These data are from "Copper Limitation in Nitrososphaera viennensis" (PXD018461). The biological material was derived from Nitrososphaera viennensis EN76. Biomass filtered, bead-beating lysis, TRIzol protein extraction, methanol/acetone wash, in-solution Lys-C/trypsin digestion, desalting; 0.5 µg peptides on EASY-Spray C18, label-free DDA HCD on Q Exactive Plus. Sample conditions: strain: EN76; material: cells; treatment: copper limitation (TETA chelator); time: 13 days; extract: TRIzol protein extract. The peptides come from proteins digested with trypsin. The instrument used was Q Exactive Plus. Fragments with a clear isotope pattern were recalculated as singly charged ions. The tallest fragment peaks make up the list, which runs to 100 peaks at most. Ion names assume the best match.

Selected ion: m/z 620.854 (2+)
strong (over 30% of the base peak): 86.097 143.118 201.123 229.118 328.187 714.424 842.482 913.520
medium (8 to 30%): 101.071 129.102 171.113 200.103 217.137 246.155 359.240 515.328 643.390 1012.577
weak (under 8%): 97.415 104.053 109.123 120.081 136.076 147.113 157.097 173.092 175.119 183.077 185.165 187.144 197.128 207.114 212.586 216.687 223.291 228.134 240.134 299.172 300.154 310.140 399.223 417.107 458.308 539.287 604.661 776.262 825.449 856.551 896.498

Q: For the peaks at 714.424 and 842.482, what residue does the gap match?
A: gap=128.058; residue=glutamine (Q); residue mass=128.059

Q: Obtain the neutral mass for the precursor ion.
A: The calculation (m/z − 1.00728) × 2 returns 1239.693 Da.

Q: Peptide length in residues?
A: Residue count: 12.

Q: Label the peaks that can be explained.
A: 175.119 is y1 +R, 246.155 is y2 +A, 359.240 is y3 +L, 458.308 is y4 +V, 515.328 is y5 +G, 643.390 is y6 +Q, 714.424 is y7 +A, 842.482 is y8 +Q, 913.520 is y9 +A, 229.118 is b2 +DL, 328.187 is b3 +V, 399.223 is b4 +A, 825.449 is y8-NH3, 896.498 is y9-NH3, 201.123 is a2, 129.102 is internal GV-CO, 143.118 is internal VA-CO, 157.097 is internal GV, 171.113 is internal VA, 200.103 is internal AQ, 299.172 is internal VAQ, 86.097 is immonium L/I, 101.071 is immonium Q

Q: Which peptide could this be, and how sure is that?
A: DLVAQAQGVLAR
Probability correct: 99%

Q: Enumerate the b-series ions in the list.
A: b2, b3 and b4.

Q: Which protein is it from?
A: HEPN domain-containing protein (NVIE_017080, A0A060HR36), residues 7 to 18.

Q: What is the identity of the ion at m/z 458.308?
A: That peak, m/z 458.308, is y4: the last 4 residues (VLAR), charge 1+.